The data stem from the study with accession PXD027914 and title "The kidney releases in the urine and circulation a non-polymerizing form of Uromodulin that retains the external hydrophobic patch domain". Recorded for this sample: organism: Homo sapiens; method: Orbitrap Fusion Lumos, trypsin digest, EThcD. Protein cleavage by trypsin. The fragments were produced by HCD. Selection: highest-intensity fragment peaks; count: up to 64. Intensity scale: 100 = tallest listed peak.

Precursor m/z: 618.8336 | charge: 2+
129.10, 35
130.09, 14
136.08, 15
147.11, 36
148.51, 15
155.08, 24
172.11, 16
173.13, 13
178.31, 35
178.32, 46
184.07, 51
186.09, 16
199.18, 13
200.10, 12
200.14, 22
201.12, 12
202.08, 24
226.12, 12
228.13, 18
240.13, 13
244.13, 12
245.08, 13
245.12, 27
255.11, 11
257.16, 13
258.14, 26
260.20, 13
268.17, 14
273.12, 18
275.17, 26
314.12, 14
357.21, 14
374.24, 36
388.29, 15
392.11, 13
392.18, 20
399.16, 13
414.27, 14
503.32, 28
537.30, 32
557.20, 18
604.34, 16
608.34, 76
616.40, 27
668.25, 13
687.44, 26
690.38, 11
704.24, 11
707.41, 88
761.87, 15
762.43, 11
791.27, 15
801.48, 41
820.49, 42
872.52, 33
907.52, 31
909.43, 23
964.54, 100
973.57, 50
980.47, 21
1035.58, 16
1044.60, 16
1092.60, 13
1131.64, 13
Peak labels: [(147.11, "y1 +K"), (275.17, "y2 +Q"), (374.24, "y3 +V"), (537.30, "y4 +Y"), (608.34, "y5 +A"), (707.41, "y6 +V"), (820.49, "y7 +L"), (907.52, "y8 +S"), (964.54, "y9 +G"), (1035.58, "y10 +A"), (1092.60, "y11 +G"), (202.08, "b3 +GSG"), (273.12, "b4 +A"), (129.10, "y1-18"), (130.09, "y1-17"), (257.16, "y2-18"), (258.14, "y2-17"), (357.21, "y3-17"), (690.38, "y6-17"), (184.07, "b3-18"), (255.11, "b4-18"), (399.16, "b6-18"), (245.12, "a4"), (173.13, "internal-SL-28"), (186.09, "internal-GAG"), (200.14, "internal-VQ-28"), (201.12, "internal-SL"), (228.13, "internal-VQ"), (136.08, "immonium Y")]
Interpretation: GSGAGSLVAYVQK
Confidence: secure
Precursor error: +1.3 ppm; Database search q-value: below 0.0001; Observed mass: 1235.653 Da; Order not fixed by the main ion series: G1-S2